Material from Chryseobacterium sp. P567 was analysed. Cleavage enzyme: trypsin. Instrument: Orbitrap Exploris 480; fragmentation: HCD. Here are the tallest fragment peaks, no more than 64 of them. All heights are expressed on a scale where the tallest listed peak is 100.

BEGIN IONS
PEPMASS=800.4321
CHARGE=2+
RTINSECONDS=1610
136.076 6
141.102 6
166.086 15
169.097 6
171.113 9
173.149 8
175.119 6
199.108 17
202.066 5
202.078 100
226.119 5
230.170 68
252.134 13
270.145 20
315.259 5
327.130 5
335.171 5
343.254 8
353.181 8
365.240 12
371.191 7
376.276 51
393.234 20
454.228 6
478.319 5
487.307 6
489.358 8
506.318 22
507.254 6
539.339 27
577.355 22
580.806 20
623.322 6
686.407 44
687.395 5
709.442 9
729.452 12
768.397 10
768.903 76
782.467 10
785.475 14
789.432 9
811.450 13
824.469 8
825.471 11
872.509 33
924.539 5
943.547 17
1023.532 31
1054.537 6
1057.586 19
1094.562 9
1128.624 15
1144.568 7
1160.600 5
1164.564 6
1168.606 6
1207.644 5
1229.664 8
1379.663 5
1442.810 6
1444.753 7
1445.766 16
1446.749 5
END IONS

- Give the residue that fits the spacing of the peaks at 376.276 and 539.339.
  The observed gap, 163.063, agrees with the residue mass of tyrosine (Y), 163.063.

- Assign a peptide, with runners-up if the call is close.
  TPATTANASVFYK(tmt), probability 99%

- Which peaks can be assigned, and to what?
  imm(Y) at 136.076, a(2) at 171.113, b(2) at 199.108, whole tag at 230.170, b(3)-18 at 252.134, b(3) at 270.145, b(4)-18 at 353.181, b(4) at 371.191, y(1) at 376.276, b(5)-18 at 454.228, y(2) at 539.339, y(3) at 686.407, y(4) at 785.475, y(5) at 872.509, y(6) at 943.547, y(7) at 1057.586, y(8) at 1128.624, y(9) at 1229.664

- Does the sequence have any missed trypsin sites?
  Zero.